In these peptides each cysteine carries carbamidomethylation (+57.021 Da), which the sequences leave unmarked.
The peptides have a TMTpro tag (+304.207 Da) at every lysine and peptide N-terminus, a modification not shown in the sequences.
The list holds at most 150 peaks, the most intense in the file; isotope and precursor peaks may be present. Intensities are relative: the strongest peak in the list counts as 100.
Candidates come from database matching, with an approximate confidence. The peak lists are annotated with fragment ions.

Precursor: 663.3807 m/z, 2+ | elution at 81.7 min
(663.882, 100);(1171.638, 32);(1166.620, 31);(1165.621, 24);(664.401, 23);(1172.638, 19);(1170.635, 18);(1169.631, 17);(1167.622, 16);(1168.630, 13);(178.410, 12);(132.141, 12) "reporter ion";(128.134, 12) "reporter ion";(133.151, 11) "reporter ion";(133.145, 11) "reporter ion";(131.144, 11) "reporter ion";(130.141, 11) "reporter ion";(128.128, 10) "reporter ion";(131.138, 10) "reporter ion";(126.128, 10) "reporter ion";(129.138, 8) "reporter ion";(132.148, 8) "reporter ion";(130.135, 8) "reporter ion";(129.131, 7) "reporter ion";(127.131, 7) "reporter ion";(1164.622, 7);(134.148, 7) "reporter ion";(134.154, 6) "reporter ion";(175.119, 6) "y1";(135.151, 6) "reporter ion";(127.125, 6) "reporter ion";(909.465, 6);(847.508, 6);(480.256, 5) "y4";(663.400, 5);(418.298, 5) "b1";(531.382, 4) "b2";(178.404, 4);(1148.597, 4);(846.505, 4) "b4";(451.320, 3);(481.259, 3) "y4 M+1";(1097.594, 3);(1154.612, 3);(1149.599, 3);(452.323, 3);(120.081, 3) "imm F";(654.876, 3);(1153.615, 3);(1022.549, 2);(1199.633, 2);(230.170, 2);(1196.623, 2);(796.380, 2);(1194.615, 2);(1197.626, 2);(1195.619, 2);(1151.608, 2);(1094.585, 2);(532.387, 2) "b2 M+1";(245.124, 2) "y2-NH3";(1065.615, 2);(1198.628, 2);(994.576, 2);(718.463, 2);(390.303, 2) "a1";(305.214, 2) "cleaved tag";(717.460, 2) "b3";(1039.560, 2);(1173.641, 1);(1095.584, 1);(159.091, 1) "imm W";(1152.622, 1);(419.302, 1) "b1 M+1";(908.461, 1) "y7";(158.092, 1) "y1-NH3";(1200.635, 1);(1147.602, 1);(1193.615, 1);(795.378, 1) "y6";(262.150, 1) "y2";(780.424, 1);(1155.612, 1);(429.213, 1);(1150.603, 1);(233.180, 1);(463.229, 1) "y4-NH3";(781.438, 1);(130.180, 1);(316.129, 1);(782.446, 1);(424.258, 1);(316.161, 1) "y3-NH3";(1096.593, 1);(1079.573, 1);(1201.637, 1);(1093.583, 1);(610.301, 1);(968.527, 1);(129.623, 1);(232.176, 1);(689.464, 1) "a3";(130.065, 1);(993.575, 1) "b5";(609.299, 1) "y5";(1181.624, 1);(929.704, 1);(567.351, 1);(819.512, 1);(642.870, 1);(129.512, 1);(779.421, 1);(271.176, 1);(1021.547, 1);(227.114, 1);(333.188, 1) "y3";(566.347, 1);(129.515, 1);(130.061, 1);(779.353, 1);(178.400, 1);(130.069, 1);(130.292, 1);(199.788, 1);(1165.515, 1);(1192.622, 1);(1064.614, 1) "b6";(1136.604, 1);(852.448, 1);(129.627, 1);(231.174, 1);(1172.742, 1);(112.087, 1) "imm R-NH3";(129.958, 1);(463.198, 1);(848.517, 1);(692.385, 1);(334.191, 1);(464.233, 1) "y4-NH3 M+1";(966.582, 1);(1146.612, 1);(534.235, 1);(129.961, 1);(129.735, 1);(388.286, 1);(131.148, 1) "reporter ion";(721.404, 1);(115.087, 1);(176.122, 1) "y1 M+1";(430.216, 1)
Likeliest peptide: LLWEFASR, probability 0.99
Formula: C57[13C]7H97N13[15N]2O15
Theoretical neutral mass: 1324.7464 Da
Precursor error: +0.3 ppm
Bond coverage: 7 of 7
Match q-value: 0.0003
Protein: Deoxyguanosine kinase, mitochondrial (DGUOK, Q16854)
Position in protein: 176-183
Organism: Homo sapiens
Neutral mass: 1324.747 Da
Cleavage: one end was not made by the enzyme

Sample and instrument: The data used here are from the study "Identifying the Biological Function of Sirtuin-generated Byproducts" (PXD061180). Sample source (organism): Homo sapiens. Experimental condition: strain: HCT116; material: cell lysate; extract: soluble fraction after 48-58 °C heat gradient; multiplexed treatments: water control, O-acetyl-ADP-ribose, ADP-ribose, nicotinamide, NAD, AMP (1 mM each). The sample was digested using trypsin. MS instrument: Orbitrap Fusion Lumos | fragmentation: HCD.